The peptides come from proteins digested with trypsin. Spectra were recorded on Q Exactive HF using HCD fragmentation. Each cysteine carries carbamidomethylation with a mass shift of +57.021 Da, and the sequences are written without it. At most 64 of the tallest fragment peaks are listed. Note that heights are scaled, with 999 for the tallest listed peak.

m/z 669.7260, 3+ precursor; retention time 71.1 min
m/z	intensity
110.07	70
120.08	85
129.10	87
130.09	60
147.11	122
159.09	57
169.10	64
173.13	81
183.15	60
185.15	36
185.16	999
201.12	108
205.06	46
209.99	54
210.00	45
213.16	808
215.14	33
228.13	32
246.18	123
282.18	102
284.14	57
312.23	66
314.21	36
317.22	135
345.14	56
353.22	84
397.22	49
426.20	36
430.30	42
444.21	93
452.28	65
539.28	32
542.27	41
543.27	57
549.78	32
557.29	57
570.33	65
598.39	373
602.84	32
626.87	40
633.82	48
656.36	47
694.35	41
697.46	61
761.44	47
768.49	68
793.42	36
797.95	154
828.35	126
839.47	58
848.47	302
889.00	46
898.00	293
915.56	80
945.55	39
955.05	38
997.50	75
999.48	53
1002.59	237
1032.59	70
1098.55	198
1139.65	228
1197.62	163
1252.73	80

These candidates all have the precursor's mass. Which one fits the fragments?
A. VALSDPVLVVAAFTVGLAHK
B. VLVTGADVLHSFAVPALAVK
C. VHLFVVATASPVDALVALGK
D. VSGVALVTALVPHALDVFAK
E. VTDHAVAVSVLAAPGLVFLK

B, sequence VLVTGADVLHSFAVPALAVK. A count of matched b and y ions gives 1 for A, 19 for B, 2 for C, 1 for D and 6 for E.

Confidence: almost certain, 99%
Interpreted peaks:
| m/z | ion |
|---|---|
| 110.07 | imm(H) |
| 120.08 | imm(F) |
| 129.10 | y1-H2O |
| 130.09 | y1-NH3 |
| 147.11 | y1 |
| 169.10 | int PA |
| 173.13 | int VT-CO |
| 185.16 | a2 |
| 201.12 | int VT |
| 213.16 | b2 |
| 246.18 | y2 |
| 282.18 | int PAL |
| 312.23 | b3 |
| 314.21 | int LVT |
| 317.22 | y3 |
| 345.14 | int TGAD |
| 353.22 | int PALA |
| 430.30 | y4 |
| 452.28 | b5-H2O |
| 570.33 | y11²⁺ |
| 598.39 | y6 |
| 626.87 | y12²⁺ |
| 656.36 | b7 |
| 697.46 | y7 |
| 768.49 | y8 |
| 797.95 | y16²⁺ |
| 839.47 | y17-H2O²⁺ |
| 848.47 | y17²⁺ |
| 889.00 | y18-H2O²⁺ |
| 898.00 | y18²⁺ |
| 915.56 | y9 |
| 945.55 | y19-H2O²⁺ |
| 1002.59 | y10 |
| 1139.65 | y11 |
| 1252.73 | y12 |